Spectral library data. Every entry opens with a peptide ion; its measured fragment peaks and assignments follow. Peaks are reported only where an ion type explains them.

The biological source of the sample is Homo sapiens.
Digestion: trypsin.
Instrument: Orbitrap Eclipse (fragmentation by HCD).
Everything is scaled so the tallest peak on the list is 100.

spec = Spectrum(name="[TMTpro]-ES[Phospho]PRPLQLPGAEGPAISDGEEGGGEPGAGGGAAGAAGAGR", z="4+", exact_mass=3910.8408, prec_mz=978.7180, mz_array=[155.081, 158.092, 175.118, 187.070, 215.113, 226.118, 232.139, 241.081, 243.108, 244.092, 259.092, 283.139, 303.176, 305.214, 340.160, 343.171, 355.160, 360.198, 397.182, 414.208, 427.708, 431.234, 434.256, 502.273, 503.278, 547.817, 549.275, 559.293, 596.806, 604.359, 630.330, 653.347, 701.367, 705.438, 716.913, 730.384, 730.885, 756.431, 758.388, 765.903, 781.436, 781.935, 809.946, 815.409, 830.423, 854.410, 858.934, 872.431, 893.990, 907.461, 907.964, 942.979, 943.474, 983.463, 1000.488, 1051.561, 1080.521, 1097.541, 1207.707, 1226.584, 1283.605, 1305.689, 1340.625, 1397.644, 1561.868], intensity_array=[21, 4, 6, 13, 3, 17, 6, 4, 4, 5, 3, 8, 3, 5, 4, 5, 5, 15, 6, 3, 5, 10, 7, 8, 44, 4, 34, 23, 9, 3, 20, 20, 8, 3, 8, 4, 5, 5, 12, 11, 4, 5, 12, 16, 11, 7, 14, 44, 11, 3, 4, 14, 27, 4, 24, 6, 4, 100, 5, 3, 4, 4, 3, 6, 3], ann=["internal PG", "y1-17", "y1", "internal EG", "y2-17", "internal PGA", "y2", "internal EE-18", "internal GAGG", "internal EGG", "internal EE", "internal PGAG", "y3", "whole tag", "internal PGAGG", "y4-17", "internal PGAE", "y4", "internal PGAGGG", "y5-17", "b4^2+", "y5", "b1", "y6", "b2-98", "b7-98^2+", "y15^2+", "y7", "b7^2+", "b8-98^2+", "y8", "b8^2+", "y9", "internal PRPLQL", "b11-98^2+", "b10^2+", "b10^2+ isotope", "b4-98", "y10", "b11^2+", "b12-98^2+", "b12-98^2+ isotope", "b13-98^2+", "y11", "b12^2+", "b4", "b13^2+", "y12", "b15-98^2+", "b14^2+", "b14^2+ isotope", "b15^2+", "y13", "y14-17", "y14", "b18-98^2+", "y15-17", "y15", "b8-98", "y16", "y17", "b8", "y18", "y19", "b12-98"])
Posterior probability: 99%

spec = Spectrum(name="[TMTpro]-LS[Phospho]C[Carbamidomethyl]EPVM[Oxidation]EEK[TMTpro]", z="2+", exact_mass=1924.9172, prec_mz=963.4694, mz_array=[305.214, 390.303, 418.298, 451.319, 487.319, 580.362, 647.350, 691.393, 709.405, 776.392, 792.441, 846.373, 856.439, 874.367, 914.477, 931.465, 972.512, 988.561, 1052.559, 1070.488, 1117.604, 1248.590, 1277.635, 1410.649], intensity_array=[56, 28, 54, 71, 46, 34, 24, 18, 30, 100, 51, 7, 12, 16, 82, 20, 46, 94, 33, 8, 8, 7, 11, 8], ann=["whole tag", "a1", "b1", "y1", "b2-98", "y2", "b3-98", "y3-18", "y3", "b4-98", "y4-64", "a4", "y4", "b4", "precursor-98^2+", "precursor-64^2+", "b6-98", "y6-64", "y6", "b6", "y7-64", "b8-98", "y8-64", "y9-98"])
Posterior probability: 99%